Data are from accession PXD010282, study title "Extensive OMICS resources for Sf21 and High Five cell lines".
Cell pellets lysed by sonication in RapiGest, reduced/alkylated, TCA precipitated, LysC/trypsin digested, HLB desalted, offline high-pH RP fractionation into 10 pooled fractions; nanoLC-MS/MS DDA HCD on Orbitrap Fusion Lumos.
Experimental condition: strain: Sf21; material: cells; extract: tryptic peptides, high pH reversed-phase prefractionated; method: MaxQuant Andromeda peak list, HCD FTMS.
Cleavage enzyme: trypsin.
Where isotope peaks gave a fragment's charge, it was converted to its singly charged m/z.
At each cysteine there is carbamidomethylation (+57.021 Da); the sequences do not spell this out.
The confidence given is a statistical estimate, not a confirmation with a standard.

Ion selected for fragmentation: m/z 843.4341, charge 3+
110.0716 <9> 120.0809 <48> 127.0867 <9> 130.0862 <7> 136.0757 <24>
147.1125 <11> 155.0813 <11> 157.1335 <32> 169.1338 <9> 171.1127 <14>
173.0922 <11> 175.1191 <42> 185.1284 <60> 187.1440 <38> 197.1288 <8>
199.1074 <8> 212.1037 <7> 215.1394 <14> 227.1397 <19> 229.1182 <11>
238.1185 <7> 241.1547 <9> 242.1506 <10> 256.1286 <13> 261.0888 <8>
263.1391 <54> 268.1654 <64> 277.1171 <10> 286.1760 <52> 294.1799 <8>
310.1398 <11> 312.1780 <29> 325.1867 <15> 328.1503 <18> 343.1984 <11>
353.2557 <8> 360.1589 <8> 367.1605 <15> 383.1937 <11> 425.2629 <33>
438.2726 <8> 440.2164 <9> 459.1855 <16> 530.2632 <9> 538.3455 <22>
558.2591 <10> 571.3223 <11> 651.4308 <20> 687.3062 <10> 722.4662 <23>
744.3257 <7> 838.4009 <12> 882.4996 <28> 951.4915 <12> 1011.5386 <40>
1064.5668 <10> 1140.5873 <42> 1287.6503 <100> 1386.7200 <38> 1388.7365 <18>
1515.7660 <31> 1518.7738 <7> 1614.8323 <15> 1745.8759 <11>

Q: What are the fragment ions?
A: 175.1191 = y1 | 312.1780 = y2 | 425.2629 = y3 | 538.3455 = y4 | 651.4308 = y5 | 722.4662 = y6 | 882.4996 = y7 | 1011.5386 = y8 | 1140.5873 = y9 | 1287.6503 = y10 | 1386.7200 = y11 | 1515.7660 = y12 | 1614.8323 = y13 | 1745.8759 = y14 | 185.1284 = b2 | 286.1760 = b3 | 268.1654 = b3-H2O | 438.2726 = b5-H2O | 157.1335 = a2 | 127.0867 = internal GP-CO | 155.0813 = internal GP | 171.1127 = internal LG | 173.0922 = internal AT | 187.1440 = internal TL-CO | 197.1288 = internal TL-H2O | 199.1074 = internal PT | 215.1394 = internal TL | 229.1182 = internal VE | 238.1185 = internal GPT-H2O | 256.1286 = internal GPT | 261.0888 = internal EM | 277.1171 = internal FE | 310.1398 = internal PTE-H2O | 328.1503 = internal PTE | 343.1984 = internal ATLG | 360.1589 = internal EMV | 558.2591 = internal PTEMV | 687.3062 = internal PTEMVE | 110.0716 = imm H | 120.0809 = imm F

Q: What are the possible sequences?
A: IATLGPTEMVEVFEECALLLHR
Posterior probability: 0.99

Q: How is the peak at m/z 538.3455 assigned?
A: The peak at m/z 538.3455 is the ion y4, which here means the last 4 residues (LLHR), charge 1+.

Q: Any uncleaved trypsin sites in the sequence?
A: None were missed.

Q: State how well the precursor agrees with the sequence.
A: Expected m/z 843.4344; deviation -0.4 ppm.